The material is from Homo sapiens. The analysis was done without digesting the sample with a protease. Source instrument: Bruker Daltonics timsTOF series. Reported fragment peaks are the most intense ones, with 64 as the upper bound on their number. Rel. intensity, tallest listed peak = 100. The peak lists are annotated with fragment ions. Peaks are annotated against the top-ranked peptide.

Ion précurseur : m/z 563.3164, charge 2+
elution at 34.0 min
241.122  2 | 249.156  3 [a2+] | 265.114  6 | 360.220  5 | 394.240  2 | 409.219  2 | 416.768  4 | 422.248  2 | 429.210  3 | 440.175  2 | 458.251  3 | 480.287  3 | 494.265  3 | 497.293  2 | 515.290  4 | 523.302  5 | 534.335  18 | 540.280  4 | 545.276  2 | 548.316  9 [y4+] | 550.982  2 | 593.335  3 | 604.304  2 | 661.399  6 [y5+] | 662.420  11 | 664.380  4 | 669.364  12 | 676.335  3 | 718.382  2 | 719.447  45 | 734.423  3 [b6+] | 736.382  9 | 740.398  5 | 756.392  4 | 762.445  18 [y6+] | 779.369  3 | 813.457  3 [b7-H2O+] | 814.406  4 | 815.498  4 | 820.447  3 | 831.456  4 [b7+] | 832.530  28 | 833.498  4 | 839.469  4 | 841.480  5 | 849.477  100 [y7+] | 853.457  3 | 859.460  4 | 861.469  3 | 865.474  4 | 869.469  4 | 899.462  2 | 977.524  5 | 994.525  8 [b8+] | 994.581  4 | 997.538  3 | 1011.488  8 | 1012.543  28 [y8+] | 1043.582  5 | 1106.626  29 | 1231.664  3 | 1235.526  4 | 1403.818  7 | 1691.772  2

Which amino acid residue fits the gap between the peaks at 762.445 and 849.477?
The match is serine (S): gap 87.032, residue mass 87.032.

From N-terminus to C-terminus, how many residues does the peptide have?
Its length is 9 residues.

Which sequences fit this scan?
LYSTIRPYL, high

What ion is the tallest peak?
The ion observed at m/z 849.477 is y7+. It represents the last 7 residues (STIRPYL), charge 1+.

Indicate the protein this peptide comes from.
RRP12-like protein (RRP12, Q5JTH9), residues 772 to 780.